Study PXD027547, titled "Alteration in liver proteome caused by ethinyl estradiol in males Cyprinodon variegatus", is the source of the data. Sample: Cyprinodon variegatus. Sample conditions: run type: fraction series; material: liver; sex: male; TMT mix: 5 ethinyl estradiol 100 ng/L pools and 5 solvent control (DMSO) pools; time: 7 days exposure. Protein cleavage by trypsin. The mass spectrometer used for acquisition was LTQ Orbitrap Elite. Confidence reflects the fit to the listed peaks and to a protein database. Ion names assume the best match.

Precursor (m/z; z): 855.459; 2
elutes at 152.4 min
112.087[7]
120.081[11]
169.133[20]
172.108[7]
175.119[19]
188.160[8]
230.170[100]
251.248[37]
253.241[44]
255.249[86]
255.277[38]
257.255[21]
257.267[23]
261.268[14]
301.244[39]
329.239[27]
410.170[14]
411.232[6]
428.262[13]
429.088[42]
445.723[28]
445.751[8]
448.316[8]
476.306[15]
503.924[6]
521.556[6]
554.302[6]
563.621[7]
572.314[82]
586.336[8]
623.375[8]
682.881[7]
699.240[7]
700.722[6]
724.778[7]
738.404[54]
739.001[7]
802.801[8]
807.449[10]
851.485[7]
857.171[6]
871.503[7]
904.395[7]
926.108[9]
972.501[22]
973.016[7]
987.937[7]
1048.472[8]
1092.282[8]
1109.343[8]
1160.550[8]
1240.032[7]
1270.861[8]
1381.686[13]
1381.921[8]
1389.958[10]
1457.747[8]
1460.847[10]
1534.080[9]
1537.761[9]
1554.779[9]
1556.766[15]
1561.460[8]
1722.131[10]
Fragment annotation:
imm R-NH3 112.09
imm F 120.08
y1 175.12
cleaved tag 230.17
a1 301.24
b1 329.24
int(FFD) 410.17
y4-NH3 411.23
y4 428.26
a2 448.32
b2 476.31
y6-H2O 554.30
y6 572.31
b3 623.38
b4 738.40
b5 851.49
y10 972.50
y13 1381.69
What it could be:
- (tmt)-VFFDITADGSPVGR | 99%
Formula: C75[13C]4H121N18[15N]O23 | Explained intensity: 41% | Cleavages seen: 8 of 13 | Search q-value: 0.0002 | From protein: Peptidyl-prolyl cis-trans isomerase (A0A3Q2CMC8) | Location: 6-19